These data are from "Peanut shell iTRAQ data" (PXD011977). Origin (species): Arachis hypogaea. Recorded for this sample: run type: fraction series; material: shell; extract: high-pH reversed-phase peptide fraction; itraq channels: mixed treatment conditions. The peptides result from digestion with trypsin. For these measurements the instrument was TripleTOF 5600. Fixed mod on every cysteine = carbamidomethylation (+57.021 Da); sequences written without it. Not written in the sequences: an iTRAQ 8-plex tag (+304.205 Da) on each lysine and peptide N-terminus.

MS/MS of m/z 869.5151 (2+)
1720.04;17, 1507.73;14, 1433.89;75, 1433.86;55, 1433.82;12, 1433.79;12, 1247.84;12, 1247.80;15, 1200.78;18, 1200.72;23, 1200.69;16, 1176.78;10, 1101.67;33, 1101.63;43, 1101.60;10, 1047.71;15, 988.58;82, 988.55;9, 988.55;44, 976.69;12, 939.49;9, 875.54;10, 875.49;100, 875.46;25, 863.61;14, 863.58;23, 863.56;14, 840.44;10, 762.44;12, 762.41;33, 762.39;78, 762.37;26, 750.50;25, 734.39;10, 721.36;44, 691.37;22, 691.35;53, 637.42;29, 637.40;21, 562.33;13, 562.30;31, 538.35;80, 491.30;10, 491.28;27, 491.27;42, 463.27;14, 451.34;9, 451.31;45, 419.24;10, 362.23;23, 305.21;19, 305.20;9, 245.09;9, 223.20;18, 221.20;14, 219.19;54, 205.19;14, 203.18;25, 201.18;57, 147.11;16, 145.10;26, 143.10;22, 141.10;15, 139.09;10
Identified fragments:
451.31,y1 +K
538.35,y2 +S
637.42,y3 +V
750.50,y4 +L
863.58,y5 +L
1047.71,y7 +AI
1247.80,y9 +AE
362.23,b1 +G
491.28,b2 +E
562.30,b3 +A
691.35,b4 +E
762.39,b5 +A
875.49,b6 +I
988.55,b7 +L
1101.63,b8 +L
1200.72,b9 +V
463.27,a2
305.21,whole tag
Suggested sequence: GEAEAILLVSK, probability 0.99
Calculated monoisotopic mass: 1737.0498 Da; Mass error: -19.6 ppm; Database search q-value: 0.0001; Observed mass: 1737.016 Da; Order not shown by the fragments: none